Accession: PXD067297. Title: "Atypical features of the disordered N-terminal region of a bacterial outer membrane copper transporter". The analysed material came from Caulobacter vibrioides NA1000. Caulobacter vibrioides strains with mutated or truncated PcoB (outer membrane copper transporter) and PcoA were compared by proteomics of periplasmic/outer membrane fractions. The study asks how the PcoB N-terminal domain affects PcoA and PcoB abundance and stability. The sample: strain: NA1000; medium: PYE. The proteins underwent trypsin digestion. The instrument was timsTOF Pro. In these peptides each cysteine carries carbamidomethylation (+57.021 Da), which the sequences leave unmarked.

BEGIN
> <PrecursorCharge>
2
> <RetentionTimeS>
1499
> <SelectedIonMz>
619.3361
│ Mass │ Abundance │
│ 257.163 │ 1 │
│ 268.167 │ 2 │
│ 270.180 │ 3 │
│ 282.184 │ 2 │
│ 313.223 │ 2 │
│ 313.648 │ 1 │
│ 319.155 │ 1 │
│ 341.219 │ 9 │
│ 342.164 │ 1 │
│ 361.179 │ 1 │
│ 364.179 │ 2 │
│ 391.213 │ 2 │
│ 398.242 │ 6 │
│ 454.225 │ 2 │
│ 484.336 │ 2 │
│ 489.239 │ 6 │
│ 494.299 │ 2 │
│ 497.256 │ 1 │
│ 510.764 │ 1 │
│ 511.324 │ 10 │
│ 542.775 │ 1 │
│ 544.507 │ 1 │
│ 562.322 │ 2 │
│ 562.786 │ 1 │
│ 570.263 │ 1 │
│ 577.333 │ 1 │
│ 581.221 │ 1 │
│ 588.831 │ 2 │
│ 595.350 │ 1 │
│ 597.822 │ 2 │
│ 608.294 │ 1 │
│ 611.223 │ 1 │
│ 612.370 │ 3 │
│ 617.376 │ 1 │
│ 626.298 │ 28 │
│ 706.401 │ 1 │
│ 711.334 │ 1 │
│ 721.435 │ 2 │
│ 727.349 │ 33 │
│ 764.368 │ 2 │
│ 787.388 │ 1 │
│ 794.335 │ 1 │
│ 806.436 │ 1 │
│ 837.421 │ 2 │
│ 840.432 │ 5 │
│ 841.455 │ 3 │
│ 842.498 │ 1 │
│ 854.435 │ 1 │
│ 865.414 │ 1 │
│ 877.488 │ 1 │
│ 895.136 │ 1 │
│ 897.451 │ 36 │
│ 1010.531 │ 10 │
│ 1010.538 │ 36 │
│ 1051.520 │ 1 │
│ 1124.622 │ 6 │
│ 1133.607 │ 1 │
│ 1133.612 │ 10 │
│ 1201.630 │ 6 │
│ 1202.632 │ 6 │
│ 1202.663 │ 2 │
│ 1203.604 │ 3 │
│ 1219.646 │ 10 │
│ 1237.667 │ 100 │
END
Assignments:
- a3, 313.223
- y6^2+, 313.648
- b3, 341.219
- y3, 361.179
- y7^2+, 364.179
- b4, 398.242
- y5, 489.239
- b5-NH3, 494.299
- y10-NH3^2+, 497.256
- b5, 511.324
- y11^2+, 562.322
- b6-NH3, 595.350
- y6-H2O, 608.294
- b6, 612.370
- y6, 626.298
- y7, 727.349
- y8, 840.432
- b9, 877.488
- y9, 897.451
- y10, 1010.538
- parent, 1237.667
Peptide call: NLLGITHGAGER
Match confidence: 0.99
Modifications: none
Formula: C52H88N18O17
Theoretical neutral mass: 1236.6575 Da
Bonds covered: 8 of 11
Taxon: Caulobacter vibrioides